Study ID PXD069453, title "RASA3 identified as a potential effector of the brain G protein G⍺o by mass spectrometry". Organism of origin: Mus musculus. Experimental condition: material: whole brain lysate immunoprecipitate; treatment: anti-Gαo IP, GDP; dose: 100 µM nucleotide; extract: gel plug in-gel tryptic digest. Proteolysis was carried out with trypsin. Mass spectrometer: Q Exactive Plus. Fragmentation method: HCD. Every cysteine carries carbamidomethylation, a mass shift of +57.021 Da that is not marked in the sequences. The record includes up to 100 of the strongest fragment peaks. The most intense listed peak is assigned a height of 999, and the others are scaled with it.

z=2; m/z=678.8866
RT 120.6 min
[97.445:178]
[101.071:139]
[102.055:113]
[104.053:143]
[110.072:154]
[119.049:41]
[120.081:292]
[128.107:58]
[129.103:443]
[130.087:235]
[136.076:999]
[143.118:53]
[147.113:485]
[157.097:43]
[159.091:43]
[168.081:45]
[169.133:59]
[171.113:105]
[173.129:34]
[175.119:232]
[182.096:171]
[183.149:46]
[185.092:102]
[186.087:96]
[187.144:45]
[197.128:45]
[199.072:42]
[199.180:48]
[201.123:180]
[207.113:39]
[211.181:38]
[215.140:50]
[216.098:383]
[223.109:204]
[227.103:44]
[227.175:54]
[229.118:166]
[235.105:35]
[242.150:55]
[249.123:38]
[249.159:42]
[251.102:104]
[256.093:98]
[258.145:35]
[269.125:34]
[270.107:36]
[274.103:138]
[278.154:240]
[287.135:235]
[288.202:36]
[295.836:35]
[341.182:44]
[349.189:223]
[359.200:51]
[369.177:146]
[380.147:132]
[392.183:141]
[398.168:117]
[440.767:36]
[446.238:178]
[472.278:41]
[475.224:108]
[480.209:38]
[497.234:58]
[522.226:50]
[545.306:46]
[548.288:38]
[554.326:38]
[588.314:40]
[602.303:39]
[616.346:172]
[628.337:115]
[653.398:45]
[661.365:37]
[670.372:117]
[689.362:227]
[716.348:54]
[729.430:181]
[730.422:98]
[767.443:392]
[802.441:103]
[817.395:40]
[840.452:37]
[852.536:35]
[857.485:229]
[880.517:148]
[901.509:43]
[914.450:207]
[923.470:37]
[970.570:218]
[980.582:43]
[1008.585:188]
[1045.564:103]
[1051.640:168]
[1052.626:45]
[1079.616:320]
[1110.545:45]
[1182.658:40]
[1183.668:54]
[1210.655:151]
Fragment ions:
y1 +K	147.113
y2 +M	278.154
y3 +A	349.189
y9	1045.564
b4	554.326
b5 +V	653.398
b6 +N	767.443
b7 +L	880.517
b7 2+	440.767
b8 +Q	1008.585
b9 +A	1079.616
b10 +M	1210.655
y1-H2O	129.103
y1-NH3	130.087
y10-H2O	1183.668
a1	128.107
a8	980.582
a10	1182.658
precursor-NH3 2+	670.372
imm. Q	101.071
imm. E	102.055
imm. M	104.053
Candidate sequences: {"(+42.01)-LRLEVNLQAMK": 0.45}
Measured neutral mass: 1355.759 Da